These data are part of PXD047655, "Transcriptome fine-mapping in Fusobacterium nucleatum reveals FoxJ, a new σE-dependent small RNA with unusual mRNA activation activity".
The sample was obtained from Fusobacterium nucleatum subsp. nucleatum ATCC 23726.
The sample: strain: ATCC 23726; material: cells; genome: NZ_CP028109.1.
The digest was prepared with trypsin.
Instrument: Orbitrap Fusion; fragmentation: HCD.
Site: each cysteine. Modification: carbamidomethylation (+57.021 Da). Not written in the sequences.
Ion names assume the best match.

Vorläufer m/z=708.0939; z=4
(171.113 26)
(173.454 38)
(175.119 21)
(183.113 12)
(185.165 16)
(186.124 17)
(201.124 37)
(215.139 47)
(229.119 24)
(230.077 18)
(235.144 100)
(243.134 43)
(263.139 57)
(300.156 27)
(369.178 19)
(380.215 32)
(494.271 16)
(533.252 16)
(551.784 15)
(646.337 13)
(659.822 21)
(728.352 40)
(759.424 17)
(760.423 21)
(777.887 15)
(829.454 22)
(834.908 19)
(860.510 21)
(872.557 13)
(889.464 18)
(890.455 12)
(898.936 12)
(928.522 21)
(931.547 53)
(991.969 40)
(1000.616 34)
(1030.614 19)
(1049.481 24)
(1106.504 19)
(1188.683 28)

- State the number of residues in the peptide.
  Number of residues: 24.

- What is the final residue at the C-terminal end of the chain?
  Residue: arginine (R).

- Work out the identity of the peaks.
  175.119 = y(1) +R | 759.424 = y(6) | 380.215 = y(6)^2 | 494.271 = y(8)^2 +ID | 551.784 = y(9)^2 +D | 659.822 = y(11)^2 +TD | 728.352 = y(12)^2 +H | 777.887 = y(13)^2 +V | 834.908 = y(14)^2 +N | 898.936 = y(15)^2 +Q | 991.969 = y(17)^2 +GE | 1049.481 = y(18)^2 +N(deam) | 1106.504 = y(19)^2 +N | 263.139 = b(2) +YV | 235.144 = a(2) | 183.113 = LS-H2O internal | 201.124 = LS internal | 215.139 = IE-CO internal | 229.119 = DI internal | 230.077 = NN(deam) internal | 243.134 = IE internal

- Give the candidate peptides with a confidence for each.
  YVIELNN(deam)GEQNVHTDDIDNLSNRR (high, 95%)

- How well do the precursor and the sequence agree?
  The calculated m/z comes out at 708.0904, for an error of +4.9 ppm.

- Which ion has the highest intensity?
  m/z 235.144 represents a(2), namely the first 2 residues (YV), charge 1+, minus CO.

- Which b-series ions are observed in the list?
  b2.